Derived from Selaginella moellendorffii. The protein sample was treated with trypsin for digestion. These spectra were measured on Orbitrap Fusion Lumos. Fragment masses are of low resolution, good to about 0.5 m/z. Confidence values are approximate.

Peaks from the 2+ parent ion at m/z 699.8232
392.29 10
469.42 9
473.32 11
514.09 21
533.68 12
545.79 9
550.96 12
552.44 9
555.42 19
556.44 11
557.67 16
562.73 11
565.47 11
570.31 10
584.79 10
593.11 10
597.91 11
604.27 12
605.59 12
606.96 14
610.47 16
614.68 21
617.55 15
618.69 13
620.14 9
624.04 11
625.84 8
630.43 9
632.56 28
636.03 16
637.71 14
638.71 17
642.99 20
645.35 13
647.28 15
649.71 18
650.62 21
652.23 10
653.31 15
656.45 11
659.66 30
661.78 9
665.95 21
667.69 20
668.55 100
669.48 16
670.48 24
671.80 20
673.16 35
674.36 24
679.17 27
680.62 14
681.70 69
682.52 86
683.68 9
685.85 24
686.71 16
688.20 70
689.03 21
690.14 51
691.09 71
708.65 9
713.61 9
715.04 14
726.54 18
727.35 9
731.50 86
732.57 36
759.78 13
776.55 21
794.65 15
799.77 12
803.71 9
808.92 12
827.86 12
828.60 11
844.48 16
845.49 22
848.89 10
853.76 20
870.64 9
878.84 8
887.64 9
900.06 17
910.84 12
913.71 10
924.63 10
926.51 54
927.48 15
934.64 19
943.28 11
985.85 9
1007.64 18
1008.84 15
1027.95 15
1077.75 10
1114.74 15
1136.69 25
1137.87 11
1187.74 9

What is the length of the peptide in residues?
11 residues in total.

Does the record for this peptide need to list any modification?
No modifications to list.

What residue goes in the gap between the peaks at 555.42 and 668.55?
For a gap of 113.13, the match is leucine or isoleucine (L/I), with residue mass 113.08.

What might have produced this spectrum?
VYEYIPDENEK, 90%

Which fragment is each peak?
b3 at 392.29; b4 at 555.42; b5 at 668.55; b5 M+1 at 669.48; precursor-H2O²⁺ at 691.09; y6 at 731.50; y6 M+1 at 732.57; y7 at 844.48; y8 at 1007.64; y9 at 1136.69; y9 M+1 at 1137.87